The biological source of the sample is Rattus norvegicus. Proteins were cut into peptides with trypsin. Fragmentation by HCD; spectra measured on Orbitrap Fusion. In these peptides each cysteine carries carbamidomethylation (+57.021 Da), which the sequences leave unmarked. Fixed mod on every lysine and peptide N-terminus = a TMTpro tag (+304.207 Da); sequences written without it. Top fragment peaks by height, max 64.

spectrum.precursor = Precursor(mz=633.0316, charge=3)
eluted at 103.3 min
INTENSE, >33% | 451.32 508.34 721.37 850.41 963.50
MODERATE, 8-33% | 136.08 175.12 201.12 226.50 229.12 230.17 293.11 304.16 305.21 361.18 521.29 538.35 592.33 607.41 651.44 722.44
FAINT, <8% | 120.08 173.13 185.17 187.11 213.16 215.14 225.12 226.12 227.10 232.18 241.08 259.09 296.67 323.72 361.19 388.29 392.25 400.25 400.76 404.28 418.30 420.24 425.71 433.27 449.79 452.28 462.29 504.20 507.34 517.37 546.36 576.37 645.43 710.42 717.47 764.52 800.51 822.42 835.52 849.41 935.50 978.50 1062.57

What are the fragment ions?
y_1 = 451.32, y_2 = 508.34, y_3 = 607.41, y_4 = 722.44, y_5 = 835.52, b_1 = 392.25, b_2 = 521.29, b_3 = 592.33, b_4 = 721.37, b_5 = 850.41, b_6 = 963.50, b_7 = 1062.57, a_5 = 822.42, a_6 = 935.50, internal LV-CO = 185.17, internal ID-CO = 201.12, internal LV = 213.16, internal ID = 229.12, internal EE-H2O = 241.08, internal EE = 259.09, cleaved tag = 305.21

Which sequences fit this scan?
SEAEELVIDVGK, 99%

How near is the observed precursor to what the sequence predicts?
The m/z calculates to 633.0306, so the error is +1.5 ppm.

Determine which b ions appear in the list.
b1, b2, b3, b4, b5, b6 and b7.

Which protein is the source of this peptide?
Nuclear receptor co-repressor 2 (Ncor2, A0A0G2JU91), residues 841 to 852.